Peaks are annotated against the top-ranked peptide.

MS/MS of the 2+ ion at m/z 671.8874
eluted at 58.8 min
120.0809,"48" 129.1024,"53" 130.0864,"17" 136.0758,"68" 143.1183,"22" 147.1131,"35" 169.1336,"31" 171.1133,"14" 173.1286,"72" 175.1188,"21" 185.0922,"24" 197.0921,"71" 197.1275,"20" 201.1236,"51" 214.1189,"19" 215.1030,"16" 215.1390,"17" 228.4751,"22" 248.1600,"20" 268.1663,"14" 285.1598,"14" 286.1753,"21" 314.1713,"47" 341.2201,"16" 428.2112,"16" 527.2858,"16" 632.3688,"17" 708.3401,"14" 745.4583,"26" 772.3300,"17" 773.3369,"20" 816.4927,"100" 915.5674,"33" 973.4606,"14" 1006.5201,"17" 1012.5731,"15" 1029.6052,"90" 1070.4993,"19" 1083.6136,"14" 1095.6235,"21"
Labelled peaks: 147.1131 -> y1; 248.1600 -> y2; 632.3688 -> y5; 745.4583 -> y6; 816.4927 -> y7; 915.5674 -> y8; 1029.6052 -> y9; 215.1030 -> b2; 314.1713 -> b3; 428.2112 -> b4; 527.2858 -> b5; 1095.6235 -> b10; 129.1024 -> y1-18; 130.0864 -> y1-17; 1012.5731 -> y9-17; 197.0921 -> b2-18; 286.1753 -> a3; 143.1183 -> int(AV-28); 171.1133 -> int(AV); 214.1189 -> int(VN)
Sequences that fit:
  [Acetyl]-TAVNVALIRDTK (confidence 0.99)
Mods: acetylation on the N-terminus
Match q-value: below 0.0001
Protein's organism: Homo sapiens
Neutral mass: 1341.760 Da
Order not fixed by the main ion series: T1-A2, I8-D10

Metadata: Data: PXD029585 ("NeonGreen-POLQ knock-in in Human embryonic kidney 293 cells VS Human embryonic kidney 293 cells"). Sample organism: Homo sapiens. Conditions of this sample: strain: HEK-293T; material: nuclear extract; extract: mNeonGreen-Trap immunoprecipitation. Proteolysis was carried out with trypsin. Measured on Orbitrap Exploris 480 (HCD).